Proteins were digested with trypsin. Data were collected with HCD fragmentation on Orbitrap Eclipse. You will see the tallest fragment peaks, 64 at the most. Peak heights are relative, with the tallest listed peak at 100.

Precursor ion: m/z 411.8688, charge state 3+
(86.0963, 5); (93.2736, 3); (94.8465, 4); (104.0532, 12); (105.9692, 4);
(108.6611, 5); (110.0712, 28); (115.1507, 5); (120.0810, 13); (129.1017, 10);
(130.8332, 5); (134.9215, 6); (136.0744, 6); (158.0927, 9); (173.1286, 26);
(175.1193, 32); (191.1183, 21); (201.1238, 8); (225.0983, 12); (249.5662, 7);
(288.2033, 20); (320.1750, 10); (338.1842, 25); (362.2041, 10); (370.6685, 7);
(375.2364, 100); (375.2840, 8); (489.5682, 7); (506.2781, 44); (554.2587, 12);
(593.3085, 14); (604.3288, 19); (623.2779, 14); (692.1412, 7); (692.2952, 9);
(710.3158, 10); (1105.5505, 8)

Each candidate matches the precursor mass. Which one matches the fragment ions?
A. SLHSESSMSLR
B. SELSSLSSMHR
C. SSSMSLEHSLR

It's A: SLHSESSMSLR.

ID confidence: 0.99
Ion assignments: 375.24: y3, 506.28: y4, 175.12: y1, 110.07: immonium H, 173.13: a2, 338.18: b3, 288.20: y2, 593.31: y5, 623.28: b6-H2O, 104.05: immonium M, 225.10: HS internal, 554.26: b5, 710.32: b7-H2O, 320.18: b3-H2O, 158.09: y1-NH3, 201.12: b2, 86.10: immonium L/I